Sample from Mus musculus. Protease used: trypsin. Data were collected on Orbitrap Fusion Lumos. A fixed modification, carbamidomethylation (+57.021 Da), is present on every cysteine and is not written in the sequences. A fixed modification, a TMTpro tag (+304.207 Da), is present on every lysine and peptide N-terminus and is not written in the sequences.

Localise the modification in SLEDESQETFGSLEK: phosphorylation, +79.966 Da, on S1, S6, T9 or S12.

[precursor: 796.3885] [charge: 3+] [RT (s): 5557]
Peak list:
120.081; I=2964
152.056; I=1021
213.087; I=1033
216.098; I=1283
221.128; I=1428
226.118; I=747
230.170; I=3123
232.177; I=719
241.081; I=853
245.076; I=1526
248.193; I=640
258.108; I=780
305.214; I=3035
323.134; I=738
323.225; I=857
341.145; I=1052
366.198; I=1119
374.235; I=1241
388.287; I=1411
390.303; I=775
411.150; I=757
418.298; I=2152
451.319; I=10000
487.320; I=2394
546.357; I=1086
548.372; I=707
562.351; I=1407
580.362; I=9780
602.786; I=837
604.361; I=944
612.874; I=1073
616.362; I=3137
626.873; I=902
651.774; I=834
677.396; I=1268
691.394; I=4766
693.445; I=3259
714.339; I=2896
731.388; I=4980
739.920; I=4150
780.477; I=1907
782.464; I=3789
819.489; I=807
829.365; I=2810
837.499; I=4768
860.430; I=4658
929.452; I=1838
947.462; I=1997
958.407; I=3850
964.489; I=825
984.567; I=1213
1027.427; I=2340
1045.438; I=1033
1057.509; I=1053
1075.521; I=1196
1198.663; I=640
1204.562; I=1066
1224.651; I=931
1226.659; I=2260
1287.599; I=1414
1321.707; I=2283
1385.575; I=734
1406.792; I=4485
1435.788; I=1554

S1 is the modified position, so the peptide reads S[Phospho]LEDESQETFGSLEK. Looking at b3 at 714.339, b4 at 829.365 and b5 at 958.407, the match is with S1, not with S6. What is seen for b3 at 714.339, b4 at 829.365 and b5 at 958.407 fits S1 and does not fit T9. The modification must be on S1, not on S12, to fit b3 at 714.339, y5 at 837.499 and b5 at 958.407.

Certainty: 0.99
Interpreted peaks: immonium F at 120.081 | int. SQ at 216.098 | int. ED at 245.076 | int. QE at 258.108 | intact tag at 305.214 | y1 at 451.319 | b2-H3PO4 at 487.320 | y2-H2O at 562.351 | y2 at 580.362 | b3-H3PO4 at 616.362 | y3 at 693.445 | b3 at 714.339 | b4-H3PO4 at 731.388 | y4 at 780.477 | y5-H2O at 819.489 | b4 at 829.365 | y5 at 837.499 | b5-H3PO4 at 860.430 | b6-H3PO4 at 947.462 | b5 at 958.407 | y6 at 984.567 | b6-H2O at 1027.427 | b6 at 1045.438 | b7-H3PO4 at 1075.521 | b8-H3PO4 at 1204.562 | b9-H2O at 1385.575